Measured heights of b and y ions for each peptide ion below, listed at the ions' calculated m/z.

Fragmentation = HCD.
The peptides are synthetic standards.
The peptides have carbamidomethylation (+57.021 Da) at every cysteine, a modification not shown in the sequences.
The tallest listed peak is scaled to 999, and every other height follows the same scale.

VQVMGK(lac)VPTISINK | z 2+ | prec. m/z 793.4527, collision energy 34
147.113 35 y1
228.134 999 b2
261.156 123 y2
327.203 316 b3
374.240 55 y3
458.243 26 b4
461.272 220 y4
515.265 16 b5
574.356 73 y5
675.404 23 y6
715.381 53 b6
772.456 886 y7
814.449 19 b7
871.525 232 y8
1071.641 49 y9
1128.662 297 y10
1259.703 281 y11
1358.771 175 y12

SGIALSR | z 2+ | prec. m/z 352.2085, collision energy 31
145.061 107 b2
175.119 231 y1
223.640 65 y4²⁺
258.145 53 b3
262.151 43 y2
280.182 48 y5²⁺
329.182 36 b4
375.235 222 y3
446.272 999 y4
529.298 28 b6
559.356 139 y5
616.378 33 y6

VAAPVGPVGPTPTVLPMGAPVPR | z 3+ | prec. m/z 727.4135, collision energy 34
171.113 103 b2
175.119 64 y1
186.124 6 y3²⁺
234.650 6 y4²⁺
242.150 53 b3
272.172 49 y2
339.203 25 b4
412.726 119 y8²⁺
438.271 34 b5
468.293 144 y4
469.268 10 y9²⁺
495.293 39 b6
539.330 24 y5
592.345 11 b7
596.352 211 y6
691.414 65 b8
727.392 117 y7
748.435 45 b9
824.445 999 y8
843.474 7 y17²⁺
937.529 114 y9
946.536 65 b11
1036.597 30 y10
1137.645 10 y11
1144.636 32 b13
1234.698 48 y12
1243.704 30 b14
1432.798 11 y14
1489.820 7 y15